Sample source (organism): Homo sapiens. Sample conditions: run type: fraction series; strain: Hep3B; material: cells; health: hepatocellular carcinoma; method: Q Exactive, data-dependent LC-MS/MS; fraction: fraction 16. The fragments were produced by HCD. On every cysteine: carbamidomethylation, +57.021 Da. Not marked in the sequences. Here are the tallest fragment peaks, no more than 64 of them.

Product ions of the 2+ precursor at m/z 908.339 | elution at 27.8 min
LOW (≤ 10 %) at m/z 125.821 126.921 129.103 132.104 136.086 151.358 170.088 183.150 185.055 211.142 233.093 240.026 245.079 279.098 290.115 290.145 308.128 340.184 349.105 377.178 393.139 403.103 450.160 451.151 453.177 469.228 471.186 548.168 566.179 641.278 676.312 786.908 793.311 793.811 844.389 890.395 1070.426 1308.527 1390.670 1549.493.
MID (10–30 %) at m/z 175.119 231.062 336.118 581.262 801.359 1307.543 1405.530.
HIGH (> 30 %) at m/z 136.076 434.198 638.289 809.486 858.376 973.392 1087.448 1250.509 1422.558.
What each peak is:
- 175.119: y(1)
- 290.145: y(2)
- 377.178: y(3)
- 434.198: y(4)
- 581.262: y(5)
- 638.289: y(6)
- 801.359: y(7)
- 858.376: y(8)
- 973.392: y(9)
- 1087.448: y(10)
- 1250.509: y(11)
- 1307.543: y(12)
- 1422.558: y(13)
- 793.311: y(14)²⁺
- 231.062: b(2)
- 566.179: b(5)
- 1070.426: y(10)-NH3
- 1405.530: y(13)-NH3
- 548.168: b(5)-H2O
- 279.098: internal DY
- 336.118: internal YN(+0.98)G
- 393.139: internal YND
- 450.160: internal N(+0.98)GYN
- 136.076: immonium Y
- 793.811: y(14)²⁺ M+1
Leading candidate: DDYN(+0.98)GYNDGYGFGSDR
Probability: 99%
Modified residues: deamidation on N4
Chemical formula: C77H98N20O32
Cleavages seen: 14 of 15
Source protein: Heterogeneous nuclear ribonucleoprotein H (HNRNPH1, P31943)
Protein's organism: Homo sapiens
Neutral mass: 1814.663 Da
Order taken from the database: none